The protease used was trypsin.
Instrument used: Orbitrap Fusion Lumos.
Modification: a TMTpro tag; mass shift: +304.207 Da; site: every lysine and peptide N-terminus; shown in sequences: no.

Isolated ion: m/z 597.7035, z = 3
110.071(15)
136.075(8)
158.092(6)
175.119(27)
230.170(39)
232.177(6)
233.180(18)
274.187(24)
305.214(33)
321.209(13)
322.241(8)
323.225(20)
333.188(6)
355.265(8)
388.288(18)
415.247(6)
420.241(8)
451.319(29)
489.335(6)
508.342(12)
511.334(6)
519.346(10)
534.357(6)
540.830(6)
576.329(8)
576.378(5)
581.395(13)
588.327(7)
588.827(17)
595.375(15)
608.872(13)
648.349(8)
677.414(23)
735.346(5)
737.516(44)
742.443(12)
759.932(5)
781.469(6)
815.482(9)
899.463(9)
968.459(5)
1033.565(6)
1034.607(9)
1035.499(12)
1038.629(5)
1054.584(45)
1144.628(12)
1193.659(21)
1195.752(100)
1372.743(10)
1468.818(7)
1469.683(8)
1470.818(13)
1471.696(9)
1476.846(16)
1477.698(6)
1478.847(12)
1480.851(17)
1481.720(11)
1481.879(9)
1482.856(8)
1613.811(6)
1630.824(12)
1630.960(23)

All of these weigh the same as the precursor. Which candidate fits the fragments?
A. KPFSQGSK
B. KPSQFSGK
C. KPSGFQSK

Best fit: B
Series b and y, matched ions: 4 for A, 6 for B and 3 for C.

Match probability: 0.99
Annotation: 1054.584 [y7] | 737.516 [b1] | 305.214 [whole tag] | 451.319 [y1] | 595.375 [y3] | 508.342 [y2] | 742.443 [y4]